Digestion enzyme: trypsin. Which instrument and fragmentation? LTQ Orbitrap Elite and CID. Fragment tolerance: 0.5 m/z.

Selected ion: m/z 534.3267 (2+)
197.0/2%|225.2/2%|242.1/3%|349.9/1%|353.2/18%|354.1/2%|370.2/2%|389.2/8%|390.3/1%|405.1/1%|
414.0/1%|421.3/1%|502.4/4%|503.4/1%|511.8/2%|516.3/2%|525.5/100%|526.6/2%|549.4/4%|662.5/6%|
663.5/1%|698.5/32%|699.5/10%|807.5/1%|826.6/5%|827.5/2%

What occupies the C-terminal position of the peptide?
K, lysine.

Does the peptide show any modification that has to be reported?
Nope.

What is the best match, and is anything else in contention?
QLQPVIIEK [confident]

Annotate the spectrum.
225.2 (b2-NH3), 242.1 (b2), 353.2 (b3-NH3), 354.1 (b3-NH3 13C), 370.2 (b3), 389.2 (y3), 390.3 (y3 13C), 502.4 (y4), 503.4 (y4 13C), 525.5 (precursor-H2O^2+), 549.4 (b5-NH3), 662.5 (b6-NH3), 663.5 (b6-NH3 13C), 698.5 (y6), 699.5 (y6 13C), 826.6 (y7), 827.5 (y7 13C)

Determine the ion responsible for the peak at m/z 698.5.
You are looking at y6 at m/z 698.5, which corresponds to the last 6 residues (PVIIEK), charge 1+.

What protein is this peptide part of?
Dipicolinate synthase subunit B (HNR31_000709, A0A7W0BZB1), residues 186 to 194.

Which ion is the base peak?
m/z 525.5 is labelled precursor-H2O^2+, which refers to the whole peptide after loss of water.

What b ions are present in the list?
b2 and b3.